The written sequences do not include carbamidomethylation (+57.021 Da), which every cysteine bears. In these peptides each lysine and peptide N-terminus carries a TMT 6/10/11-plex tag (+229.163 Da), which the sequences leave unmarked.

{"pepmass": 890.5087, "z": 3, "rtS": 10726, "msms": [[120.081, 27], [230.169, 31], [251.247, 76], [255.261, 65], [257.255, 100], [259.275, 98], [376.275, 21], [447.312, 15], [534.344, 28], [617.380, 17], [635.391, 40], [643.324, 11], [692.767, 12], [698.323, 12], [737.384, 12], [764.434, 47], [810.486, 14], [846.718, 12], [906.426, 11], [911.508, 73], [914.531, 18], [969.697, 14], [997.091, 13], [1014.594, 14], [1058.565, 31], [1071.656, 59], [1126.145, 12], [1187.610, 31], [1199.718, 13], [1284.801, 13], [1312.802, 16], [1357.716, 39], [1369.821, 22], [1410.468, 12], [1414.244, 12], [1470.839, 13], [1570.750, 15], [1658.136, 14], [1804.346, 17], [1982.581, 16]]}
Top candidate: GKQLADQLGLEFFETSAK, probability 0.99
PTMs: only the fixed ones
Calculated mass: 2668.5045 Da
Mass error: -0.1 ppm
Matched intensity: 47%
Bond coverage: 12 of 17
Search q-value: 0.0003
Residues the ladder does not order: G1-D6
Peak labels: imm. F = 120.081, intact tag = 230.169, y1 = 376.275, y2 = 447.312, y3 = 534.344, y4-H2O = 617.380, y4 = 635.391, y5 = 764.434, y6 = 911.508, y7 = 1058.565, b6 = 1071.656, y8 = 1187.610, b7 = 1199.718, a8 = 1284.801, b8 = 1312.802, y10 = 1357.716, b9 = 1369.821

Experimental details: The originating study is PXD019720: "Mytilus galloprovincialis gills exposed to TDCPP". The origin of the sample is Mytilus galloprovincialis. Mediterranean mussels were exposed for 7 and 28 days to seawater (control), an acetone solvent control, or 10 µg/L of the flame retardant TDCPP, and their gill proteomes were compared. Gill protein pools from the six treatments were labelled with TMT 6-plex, with one pool per treatment in each of three multiplexed experiments. Each experiment was split into eight high-pH reversed-phase fractions. The sample: run type: fraction series; material: gills; mixed conditions: control, solvent control (acetone) and TDCPP 10 µg/L at 7 and 28 days; extract: high pH reversed-phase peptide fraction; fraction: fraction 6. The proteins underwent trypsin digestion. Instrument used: LTQ Orbitrap Elite.